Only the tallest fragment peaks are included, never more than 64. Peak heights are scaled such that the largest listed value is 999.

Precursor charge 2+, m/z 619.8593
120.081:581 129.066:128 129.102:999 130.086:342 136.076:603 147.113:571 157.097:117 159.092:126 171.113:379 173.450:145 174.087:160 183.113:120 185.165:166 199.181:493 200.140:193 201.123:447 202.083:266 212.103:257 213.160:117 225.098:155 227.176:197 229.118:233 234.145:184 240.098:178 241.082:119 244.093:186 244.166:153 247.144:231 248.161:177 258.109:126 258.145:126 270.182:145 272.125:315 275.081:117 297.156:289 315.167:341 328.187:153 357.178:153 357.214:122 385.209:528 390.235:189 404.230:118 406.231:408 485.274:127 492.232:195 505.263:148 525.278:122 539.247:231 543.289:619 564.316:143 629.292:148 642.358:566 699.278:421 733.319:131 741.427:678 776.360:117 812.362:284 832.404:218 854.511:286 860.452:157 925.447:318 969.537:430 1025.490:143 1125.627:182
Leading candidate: LGVDIVVHSATK, probability 99%
Modifications: none; Chemical formula: C55H95N15O17; Precursor error: +0.8 ppm; Share of listed intensity explained: 43%; Bond coverage: 10 of 11; Protein: L-methionine gamma-lyase (FN1419, Q8RDT4); Residues: 198-209; Taxon: Fusobacterium nucleatum
Peak assignments: 147.113 (y1) | 248.161 (y2) | 406.231 (y4) | 543.289 (y5) | 642.358 (y6) | 741.427 (y7) | 854.511 (y8) | 969.537 (y9) | 485.274 (y9++) | 1125.627 (y11) | 171.113 (b2) | 270.182 (b3) | 385.209 (b4) | 129.102 (y1-H2O) | 130.086 (y1-NH3) | 525.278 (y5-H2O) | 357.214 (a4) | 272.125 (int(GVD)) | 328.187 (int(VDI))
Apparently also in the isolation window: NSILIC(cam)GGYDK, charge 2, m/z 620.31; its peaks: 202.083 (b2) | 315.167 (b3) | 539.247 (y5) | 699.278 (y6) | 812.362 (y7) | 925.447 (y8)

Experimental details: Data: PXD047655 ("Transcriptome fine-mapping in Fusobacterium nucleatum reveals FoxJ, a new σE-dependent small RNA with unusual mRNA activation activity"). Species of origin: Fusobacterium nucleatum subsp. nucleatum ATCC 23726. The proteins were cleaved with trypsin. Fragmentation: HCD; instrument: Orbitrap Fusion.